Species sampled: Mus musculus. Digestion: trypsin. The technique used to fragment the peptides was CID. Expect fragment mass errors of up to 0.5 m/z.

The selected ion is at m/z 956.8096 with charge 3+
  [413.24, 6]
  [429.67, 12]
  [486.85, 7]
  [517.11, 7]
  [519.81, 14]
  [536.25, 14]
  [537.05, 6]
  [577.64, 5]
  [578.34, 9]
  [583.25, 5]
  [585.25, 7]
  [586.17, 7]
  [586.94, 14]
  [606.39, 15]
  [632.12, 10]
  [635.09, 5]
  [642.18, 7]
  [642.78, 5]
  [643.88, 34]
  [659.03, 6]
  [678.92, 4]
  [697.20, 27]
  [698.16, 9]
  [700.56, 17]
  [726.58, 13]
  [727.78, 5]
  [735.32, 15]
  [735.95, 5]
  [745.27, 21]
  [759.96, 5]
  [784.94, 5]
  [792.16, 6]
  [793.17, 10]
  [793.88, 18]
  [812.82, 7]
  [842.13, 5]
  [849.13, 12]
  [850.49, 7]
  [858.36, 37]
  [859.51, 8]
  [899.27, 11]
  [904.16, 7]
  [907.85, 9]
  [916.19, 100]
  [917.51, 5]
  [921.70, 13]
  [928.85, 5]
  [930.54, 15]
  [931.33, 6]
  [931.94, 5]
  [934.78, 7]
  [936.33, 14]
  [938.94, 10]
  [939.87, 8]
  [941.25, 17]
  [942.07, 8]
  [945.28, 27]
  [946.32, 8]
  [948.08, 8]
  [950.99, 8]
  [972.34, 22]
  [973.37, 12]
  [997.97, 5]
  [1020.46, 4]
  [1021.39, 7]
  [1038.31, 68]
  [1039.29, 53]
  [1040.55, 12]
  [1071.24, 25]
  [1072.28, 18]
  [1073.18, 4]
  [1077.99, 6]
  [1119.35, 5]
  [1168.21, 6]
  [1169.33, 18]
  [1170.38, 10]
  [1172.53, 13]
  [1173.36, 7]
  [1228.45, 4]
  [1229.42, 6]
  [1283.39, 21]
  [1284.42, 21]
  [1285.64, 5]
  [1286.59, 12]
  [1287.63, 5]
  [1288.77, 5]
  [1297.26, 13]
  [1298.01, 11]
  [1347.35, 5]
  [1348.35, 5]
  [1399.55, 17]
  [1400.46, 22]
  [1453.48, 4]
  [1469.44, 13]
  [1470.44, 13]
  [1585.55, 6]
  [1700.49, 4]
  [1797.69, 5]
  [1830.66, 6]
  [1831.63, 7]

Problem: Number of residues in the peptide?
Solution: Residues: 24.

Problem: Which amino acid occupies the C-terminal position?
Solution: Arginine [R].

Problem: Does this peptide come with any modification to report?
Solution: Yes; a TMT 6/10/11-plex tag on the N-terminus.

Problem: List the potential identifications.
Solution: [TMT6plex]-ATDDLINVTGGLWNMPEDNGLHTR - confident, 99%

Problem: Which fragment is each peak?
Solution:
b6²⁺: 429.67
b3: 517.11
y9²⁺: 519.81
b8²⁺: 536.25
y5: 583.25
y10²⁺: 585.25
b4: 632.12
y11²⁺: 642.18
b11²⁺: 643.88
y6: 697.20
y6 iso1: 698.16
b12²⁺: 700.56
y12²⁺: 735.32
b5: 745.27
b13²⁺: 793.17
y15²⁺: 849.13
b6: 858.36
b6 iso1: 859.51
y16²⁺: 899.27
b15²⁺: 916.19
y8: 941.25
y8 iso1: 942.07
prec-H2O³⁺: 950.99
b7: 972.34
b7 iso1: 973.37
y9-NH3: 1021.39
y9: 1038.31
y9 iso1: 1039.29
y10: 1169.33
y10 iso1: 1170.38
b9: 1172.53
b9 iso1: 1173.36
b21²⁺: 1228.45
b10: 1229.42
y11: 1283.39
b11: 1286.59
b11 iso1: 1287.63
b22²⁺: 1297.26
b12: 1399.55
y12: 1469.44
y12 iso1: 1470.44
b13: 1585.55
y16: 1797.69
b15: 1830.66
b15 iso1: 1831.63